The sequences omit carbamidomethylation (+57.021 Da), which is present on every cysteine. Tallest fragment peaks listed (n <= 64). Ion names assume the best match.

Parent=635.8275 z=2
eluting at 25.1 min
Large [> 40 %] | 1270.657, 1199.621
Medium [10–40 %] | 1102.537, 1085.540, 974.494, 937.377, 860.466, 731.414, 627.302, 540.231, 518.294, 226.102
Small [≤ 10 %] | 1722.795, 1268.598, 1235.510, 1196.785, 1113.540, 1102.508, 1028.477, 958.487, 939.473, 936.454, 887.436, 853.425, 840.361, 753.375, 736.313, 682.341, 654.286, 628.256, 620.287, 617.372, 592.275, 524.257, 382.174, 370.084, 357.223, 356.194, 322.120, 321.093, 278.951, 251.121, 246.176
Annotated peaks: 246.176 y2, 518.294 y5, 617.372 y6, 731.414 y7, 974.494 y9, 1102.537 y10, 1199.621 y11, 540.231 b5, 654.286 b6, 1085.540 y10-NH3, 736.313 b7-NH3, 627.302 prec-NH3++
Potential peptides:
1. APQNENVGSQVK (confidence 0.99)
Modified residues: none
Formula: C52H87N17O20
Calculated monoisotopic mass: 1269.6313 Da
Precursor error: +7.2 ppm
Explained intensity: 44%
Bond coverage: 7 of 11
Neutral mass: 1269.640 Da

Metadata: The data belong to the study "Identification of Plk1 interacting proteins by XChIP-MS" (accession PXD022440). Source organism: Xenopus laevis. The study asks which chromatin-bound and nuclear proteins interact with Polo-like kinase 1 during unperturbed DNA replication in Xenopus egg extracts. Sperm nuclei replicated in extract for 15 or 60 minutes were cross-linked, their chromatin was sheared, and it was immunoprecipitated with anti-Plk1 or pre-immune control serum before shotgun proteomics. The sample: material: chromatin immunoprecipitate from sperm nuclei replicated in egg extract; extract: formaldehyde cross-linked chromatin immunoprecipitation, in-gel tryptic digest. Cleaved with trypsin. The mass spectrometer was TripleTOF 4600.